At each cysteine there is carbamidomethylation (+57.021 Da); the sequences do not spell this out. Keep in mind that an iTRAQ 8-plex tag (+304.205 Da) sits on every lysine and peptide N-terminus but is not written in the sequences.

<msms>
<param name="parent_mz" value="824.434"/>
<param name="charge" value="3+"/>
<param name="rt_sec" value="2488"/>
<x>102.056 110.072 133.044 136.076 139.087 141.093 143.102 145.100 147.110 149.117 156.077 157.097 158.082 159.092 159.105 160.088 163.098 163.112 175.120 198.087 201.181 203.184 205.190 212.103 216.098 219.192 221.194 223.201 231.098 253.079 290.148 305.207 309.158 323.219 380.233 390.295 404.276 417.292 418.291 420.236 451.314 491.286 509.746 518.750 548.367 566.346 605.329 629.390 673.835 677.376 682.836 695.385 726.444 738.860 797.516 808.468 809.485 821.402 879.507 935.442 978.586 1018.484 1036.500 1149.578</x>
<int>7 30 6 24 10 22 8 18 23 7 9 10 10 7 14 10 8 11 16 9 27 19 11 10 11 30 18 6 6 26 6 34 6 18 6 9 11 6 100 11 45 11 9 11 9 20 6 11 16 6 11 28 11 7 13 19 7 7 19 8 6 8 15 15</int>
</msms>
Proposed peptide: WNTDNTLNTEVAIEDK
How sure: confident, 99%
Not ruled out: none close
Chemical formula: C93[13C]14H171N27[15N]2O37
Calculated mass: 2470.2801 Da
Intensity explained: 24%
Residues whose order the peaks leave open: T3-D4, N8-E10
Marked peaks: 451.314 = y1 | 695.385 = y3 | 566.346 = y2 | 879.507 = y5 | 808.468 = y4 | 1149.578 = b7 | 1036.500 = b6 | 491.286 = b1 | 935.442 = b5 | 1018.484 = b6-H2O | 159.092 = imm(W) | 102.056 = imm(E) | 821.402 = b4 | 605.329 = b2 | 978.586 = y6 | 677.376 = y3-H2O

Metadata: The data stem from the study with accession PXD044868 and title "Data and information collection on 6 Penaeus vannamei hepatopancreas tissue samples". Sampled organism(s): Penaeus vannamei. Digestion: trypsin. Measurements were performed with Q Exactive HF as the instrument.